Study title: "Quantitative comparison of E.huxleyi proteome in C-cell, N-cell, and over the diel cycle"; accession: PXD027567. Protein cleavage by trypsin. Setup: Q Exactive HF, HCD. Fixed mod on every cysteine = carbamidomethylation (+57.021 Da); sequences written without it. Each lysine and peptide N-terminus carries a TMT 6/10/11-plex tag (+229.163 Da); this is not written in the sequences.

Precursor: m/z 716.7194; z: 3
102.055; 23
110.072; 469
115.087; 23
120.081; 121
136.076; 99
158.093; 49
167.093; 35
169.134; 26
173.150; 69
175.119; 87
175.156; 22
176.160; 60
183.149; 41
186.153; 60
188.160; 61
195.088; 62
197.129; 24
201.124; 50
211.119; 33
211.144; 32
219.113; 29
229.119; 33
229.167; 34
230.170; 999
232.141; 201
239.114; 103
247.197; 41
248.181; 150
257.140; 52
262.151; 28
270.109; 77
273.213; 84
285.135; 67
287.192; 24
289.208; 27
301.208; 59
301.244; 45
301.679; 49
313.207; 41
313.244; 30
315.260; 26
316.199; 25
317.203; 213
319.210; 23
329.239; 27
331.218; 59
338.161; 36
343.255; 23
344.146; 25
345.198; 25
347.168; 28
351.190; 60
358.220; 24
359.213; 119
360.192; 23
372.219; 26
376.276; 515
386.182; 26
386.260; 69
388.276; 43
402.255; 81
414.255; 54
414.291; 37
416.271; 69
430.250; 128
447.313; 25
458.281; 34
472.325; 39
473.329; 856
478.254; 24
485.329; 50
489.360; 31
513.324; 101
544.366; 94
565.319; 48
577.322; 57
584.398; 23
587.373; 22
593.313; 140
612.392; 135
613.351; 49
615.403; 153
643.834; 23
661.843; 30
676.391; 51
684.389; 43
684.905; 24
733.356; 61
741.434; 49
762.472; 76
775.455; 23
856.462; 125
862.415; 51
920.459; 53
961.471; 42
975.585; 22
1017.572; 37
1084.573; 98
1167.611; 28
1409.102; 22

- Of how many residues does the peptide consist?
  15 residues in total.

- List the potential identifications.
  {"M(+15.99)TVVEDLDTHFAAPK": "95%"}

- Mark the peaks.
  E immonium at 102.055 | H immonium at 110.072 | F immonium at 120.081 | tag ion at 230.170 | VED internal at 344.146 | y_1 at 376.276 | THF internal at 386.182 | b_2-CH4SO at 414.255 | y_2 at 473.329 | b_2 at 478.254 | b_3-CH4SO at 513.324 | y_3 at 544.366 | b_3 at 577.322 | b_4-CH4SO at 612.392 | y_4 at 615.403 | b_4 at 676.391 | b_5-CH4SO at 741.434 | y_5 at 762.472 | b_6-CH4SO at 856.462 | b_6 at 920.459 | b_8-CH4SO at 1084.573

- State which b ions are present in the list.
  b2, b3, b4 and b6.

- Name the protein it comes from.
  Large ribosomal subunit protein uL4c (EMIHUDRAFT_441818, R1DBB7), residues 154 to 168.